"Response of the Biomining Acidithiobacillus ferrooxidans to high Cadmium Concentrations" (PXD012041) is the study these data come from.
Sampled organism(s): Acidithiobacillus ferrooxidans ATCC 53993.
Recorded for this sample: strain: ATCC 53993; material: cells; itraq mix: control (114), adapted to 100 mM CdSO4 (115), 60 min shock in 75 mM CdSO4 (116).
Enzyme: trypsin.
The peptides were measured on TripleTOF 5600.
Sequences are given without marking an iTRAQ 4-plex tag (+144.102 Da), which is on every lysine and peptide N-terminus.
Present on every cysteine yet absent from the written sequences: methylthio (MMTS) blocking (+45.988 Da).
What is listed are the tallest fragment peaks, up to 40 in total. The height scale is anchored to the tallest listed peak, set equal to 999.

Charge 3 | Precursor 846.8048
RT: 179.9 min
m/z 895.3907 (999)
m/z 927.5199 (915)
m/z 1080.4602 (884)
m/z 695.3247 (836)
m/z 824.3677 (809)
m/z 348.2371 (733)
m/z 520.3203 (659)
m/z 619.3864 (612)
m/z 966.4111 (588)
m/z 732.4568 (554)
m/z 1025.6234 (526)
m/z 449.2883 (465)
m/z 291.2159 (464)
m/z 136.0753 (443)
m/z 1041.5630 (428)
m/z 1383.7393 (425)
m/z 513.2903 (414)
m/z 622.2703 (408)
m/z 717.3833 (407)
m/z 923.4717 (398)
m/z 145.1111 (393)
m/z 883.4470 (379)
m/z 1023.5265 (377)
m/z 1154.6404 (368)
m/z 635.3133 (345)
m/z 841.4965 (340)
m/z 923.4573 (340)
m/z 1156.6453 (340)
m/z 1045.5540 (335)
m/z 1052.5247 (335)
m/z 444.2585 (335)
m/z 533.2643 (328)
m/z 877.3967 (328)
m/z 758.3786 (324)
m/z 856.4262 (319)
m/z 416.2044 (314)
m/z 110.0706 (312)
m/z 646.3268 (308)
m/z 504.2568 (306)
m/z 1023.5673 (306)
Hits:
1) LAQRLDALMVEINPLAITAEGR	high
Chemical formula: C108[13C]3H192N31[15N]O33S
Monoisotopic mass: 2537.4121 Da
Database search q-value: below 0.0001
Protein's organism: Acidithiobacillus ferrooxidans
Neutral mass: 2537.393 Da
Annotation: [(533.26, "y5"), (717.38, "y7"), (927.52, "y9"), (1041.56, "y10"), (1154.64, "y11"), (841.50, "b6"), (1025.62, "b8"), (1156.65, "b9")]
Likely also present: YQSGDEAANYACDLLLVATGK (3+, m/z 846.08): y2 348.24, y4 520.32, y5 619.39, b7 895.39, b9 1080.46